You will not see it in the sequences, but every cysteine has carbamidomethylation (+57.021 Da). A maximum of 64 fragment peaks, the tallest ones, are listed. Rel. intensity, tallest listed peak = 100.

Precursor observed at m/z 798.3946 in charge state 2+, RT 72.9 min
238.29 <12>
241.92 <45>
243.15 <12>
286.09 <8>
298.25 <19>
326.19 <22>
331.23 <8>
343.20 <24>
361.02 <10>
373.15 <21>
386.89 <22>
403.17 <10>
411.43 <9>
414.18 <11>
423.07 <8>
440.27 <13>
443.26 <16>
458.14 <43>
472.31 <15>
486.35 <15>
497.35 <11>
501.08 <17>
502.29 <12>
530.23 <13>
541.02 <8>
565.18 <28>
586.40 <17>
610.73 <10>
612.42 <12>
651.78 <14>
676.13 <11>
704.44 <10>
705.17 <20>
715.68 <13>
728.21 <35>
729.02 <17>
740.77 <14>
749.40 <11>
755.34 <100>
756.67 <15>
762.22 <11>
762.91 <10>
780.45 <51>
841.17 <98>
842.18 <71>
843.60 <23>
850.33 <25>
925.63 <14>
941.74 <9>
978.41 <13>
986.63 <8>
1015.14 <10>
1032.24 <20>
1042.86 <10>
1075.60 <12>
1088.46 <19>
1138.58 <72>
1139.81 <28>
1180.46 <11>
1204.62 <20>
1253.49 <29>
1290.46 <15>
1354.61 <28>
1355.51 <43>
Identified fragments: 755.34 [b(7)], 841.17 [y(7)], 1138.58 [y(10)], 241.92 [b(2)], 458.14 [b(4)], 728.21 [y(6)], 1253.49 [y(11)], 1354.61 [y(12)], 565.18 [y(5)], 850.33 [b(8)-H2O], 343.20 [b(3)], 326.19 [b(3)-NH3], 1088.46 [b(10)], 729.02 [y(6) 13C], 361.02 [y(3)], 286.09 [y(2)-H2O]
Best candidate: LQTDPTVIYGM[Oxidation]GER, secure, 99%
Mods: oxidation on M11
Elemental formula: C68H110N18O24S
Calculated monoisotopic mass: 1594.7661 Da
Bond coverage: 8 of 13
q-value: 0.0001
Protein match: Endolytic murein transglycosylase (mltG, P28306)

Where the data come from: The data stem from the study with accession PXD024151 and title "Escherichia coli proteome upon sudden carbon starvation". The sample derives from Escherichia coli. The sample: material: cells. Proteins were proteolysed with trypsin. Peptides were fragmented with CID and the spectra were recorded on LTQ Orbitrap Elite. Expect fragment mass errors of up to 0.5 m/z.